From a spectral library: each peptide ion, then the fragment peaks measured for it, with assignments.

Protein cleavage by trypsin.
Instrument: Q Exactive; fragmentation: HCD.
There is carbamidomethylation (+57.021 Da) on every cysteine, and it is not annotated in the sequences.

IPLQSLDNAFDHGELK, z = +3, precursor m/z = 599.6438
    '561.949' '999' = y15(3+)
    '183.149' '626' = a2
    '211.144' '547' = b2
    '784.397' '470'
    '728.841' '432' = y13-NH3(2+)
    '157.133' '408'
    '260.196' '378' = y2
    '136.076' '365'
    '845.412' '358' = y7
    '175.119' '353'
    '201.123' '338'
    '129.102' '337' = y1-H2O
    '173.128' '325'
    '794.383' '324'
    '698.345' '320' = y6
    '842.415' '310' = y15(2+)
    '737.350' '288' = y13(2+)
    '673.318' '282' = y12(2+)
    '147.113' '276' = y1
    '728.351' '273' = y13-H2O(2+)
    '339.202' '271' = int PLQ
    '583.319' '270' = y5
    '793.892' '233' = y14(2+)
    '763.860' '232'
    '186.087' '219'
    '219.080' '219'
    '769.370' '211' = b14(2+)
    '185.128' '209'
    '191.118' '206'
    '247.074' '204'
    '789.383' '196'
    '1011.525' '192'
    '560.320' '186'
    '143.118' '172'
    '732.373' '170'
    '446.263' '168' = y4
    '130.086' '162' = y1-NH3
    '688.374' '159'
    '1345.643' '158' = y12
    '242.150' '154'
    '841.906' '151'
    '631.305' '149'
    '720.325' '149'
    '679.269' '147'
    '615.276' '145'
    '229.118' '145'
    '695.349' '140'
    '675.334' '140'
    '712.820' '139'
    '803.415' '139'
    '171.076' '138'
    '171.112' '134'
    '792.370' '132'
    '1030.492' '132' = y9
    '200.139' '131'
    '916.441' '131' = y8
    '288.201' '130'
    '787.428' '129'
    '300.128' '126'
    '881.480' '125' = b8
    '1145.525' '121' = y10
    '556.275' '118'
    '244.166' '118'
    '621.333' '112'
    '801.416' '109'
    '730.364' '109'
    '316.150' '108' = int SLD
    '199.180' '108'
    '716.374' '108'
    '244.092' '106'
    '360.158' '105'
    '228.134' '104'
    '767.421' '103' = b7
    '629.806' '97' = y11(2+)
    '705.342' '96'
    '243.133' '95'
    '735.351' '92'
    '185.164' '92'
    '492.292' '91'
    '564.258' '89' = y10-H2O(2+)
    '459.228' '89' = y8(2+) 13C
    '515.249' '88'
    '648.326' '88'
    '731.876' '87'
    '776.367' '87'
    '219.112' '87'
    '458.727' '86' = y8(2+)
    '903.477' '85'
    '839.421' '85'
    '215.139' '85'
    '902.480' '84'
    '713.332' '83'
    '423.209' '82' = y7(2+)
    '897.474' '81'
    '506.797' '80'
    '766.375' '79'
    '452.284' '78' = b4
    '943.508' '78'
    '875.525' '78'
    '788.418' '77'
Conf.: secure

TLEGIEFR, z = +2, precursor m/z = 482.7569
    '187.144' '999' = a2
    '86.097' '715' = imm L/I
    '750.376' '440' = y6
    '72.082' '401'
    '120.081' '312' = imm F
    '215.139' '281' = b2
    '621.334' '250' = y5
    '70.066' '233'
    '175.119' '227' = y1
    '129.102' '185'
    '185.165' '172'
    '143.118' '142' = int GI-CO
    '136.076' '124'
    '101.071' '108'
    '322.187' '102' = y2
    '588.325' '101'
    '376.232' '101'
    '110.072' '89'
    '102.055' '86' = imm E
    '294.666' '83'
    '235.107' '83'
    '213.159' '82'
    '619.838' '78'
    '84.045' '75' = imm E-H2O
    '84.081' '71'
    '607.318' '71'
    '751.465' '71'
    '166.052' '69'
    '133.061' '69'
    '186.123' '69'
    '587.837' '67'
    '244.111' '67'
    '74.061' '66' = a1
    '201.124' '65'
    '305.194' '65'
    '171.113' '64' = int GI
    '687.392' '62'
    '183.149' '59'
    '243.133' '57' = int LE
    '157.134' '56'
    '472.324' '55'
    '344.203' '51'
    '197.128' '50' = b2-H2O
    '460.250' '50'
    '279.098' '48'
    '340.714' '48'
    '242.186' '47'
    '115.087' '47'
    '732.368' '46' = y6-H2O
    '546.774' '45'
    '132.081' '45'
    '701.373' '43'
    '284.196' '42'
    '170.060' '42'
    '680.421' '42'
    '609.381' '41'
    '720.404' '41'
    '96.819' '41'
    '147.112' '40'
    '451.224' '40' = y3
    '159.092' '39'
    '199.180' '38'
    '87.056' '37'
    '423.706' '35'
    '425.764' '35'
    '288.203' '34'
    '413.561' '34'
    '158.092' '34' = y1-NH3
    '506.282' '34'
    '270.181' '34'
    '451.270' '33'
    '247.107' '33'
    '228.135' '33'
    '169.134' '32'
    '88.040' '32'
    '228.171' '32'
    '263.102' '31'
    '213.086' '31'
    '254.148' '31'
    '199.071' '30'
    '444.256' '30'
    '216.096' '29'
    '171.149' '29'
    '127.086' '28'
    '700.369' '28'
    '173.128' '27'
    '237.134' '27'
    '155.081' '27'
    '187.087' '26'
    '574.331' '26'
    '216.114' '26'
    '201.087' '26'
    '138.055' '26'
    '251.102' '25'
    '473.719' '25'
    '564.311' '25' = y4
    '112.087' '25' = imm R-NH3
    '183.112' '24'
    '497.242' '24'
    '130.086' '23'
Conf.: secure